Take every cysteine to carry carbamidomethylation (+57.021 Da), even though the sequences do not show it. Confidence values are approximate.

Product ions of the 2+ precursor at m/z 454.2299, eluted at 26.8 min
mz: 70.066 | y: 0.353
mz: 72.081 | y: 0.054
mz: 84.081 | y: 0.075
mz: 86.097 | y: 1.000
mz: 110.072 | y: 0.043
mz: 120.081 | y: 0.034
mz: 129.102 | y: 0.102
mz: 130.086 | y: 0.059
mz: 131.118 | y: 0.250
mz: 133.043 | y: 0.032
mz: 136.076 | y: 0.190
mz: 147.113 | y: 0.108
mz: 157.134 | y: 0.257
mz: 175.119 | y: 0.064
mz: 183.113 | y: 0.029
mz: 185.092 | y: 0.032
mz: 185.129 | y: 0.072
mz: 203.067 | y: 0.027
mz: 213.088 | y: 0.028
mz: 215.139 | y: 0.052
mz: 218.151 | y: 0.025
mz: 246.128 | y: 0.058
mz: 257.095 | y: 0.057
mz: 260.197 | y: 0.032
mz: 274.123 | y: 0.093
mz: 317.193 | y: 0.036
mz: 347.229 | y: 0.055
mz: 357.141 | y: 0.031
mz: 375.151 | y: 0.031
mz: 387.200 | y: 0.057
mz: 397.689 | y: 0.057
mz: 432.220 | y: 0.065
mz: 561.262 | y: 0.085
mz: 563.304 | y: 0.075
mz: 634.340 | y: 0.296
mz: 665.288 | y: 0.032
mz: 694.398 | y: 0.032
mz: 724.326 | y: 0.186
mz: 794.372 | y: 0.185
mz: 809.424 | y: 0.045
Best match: LCATDSIK
Certainty: very high, 99%
Formula: C37H66N10O14S; Calculated monoisotopic mass: 906.4481 Da; Precursor error: -3.1 ppm; Matched intensity: 52%; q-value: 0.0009
Labelled peaks: immonium L/I at 86.097 | y6 at 634.340 | y7 at 794.372 | y1 at 147.113 | y1-H2O at 129.102 | b2 at 274.123 | immonium K-NH3 at 84.081 | y5 at 563.304 | y1-NH3 at 130.086 | a2 at 246.128 | y7^2 at 397.689 | y3 at 347.229 | immonium C(cam) at 133.043 | y2 at 260.197 | internal ATDS at 375.151 | internal DS at 203.067
Likely interfering peptide: ALYEDAAR, charge 2, m/z 454.73; its peaks: y1 at 175.119 | b2 at 185.129 | y3 at 317.193 | y4 at 432.220 | y5 at 561.262 | y6 at 724.326

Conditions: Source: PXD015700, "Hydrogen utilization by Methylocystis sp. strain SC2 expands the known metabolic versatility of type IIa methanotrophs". The sample material stems from Methylocystis hydrogenophila. Sample details: strain: SC2; material: cells. Digestion protease: trypsin. The spectra were recorded on Q Exactive.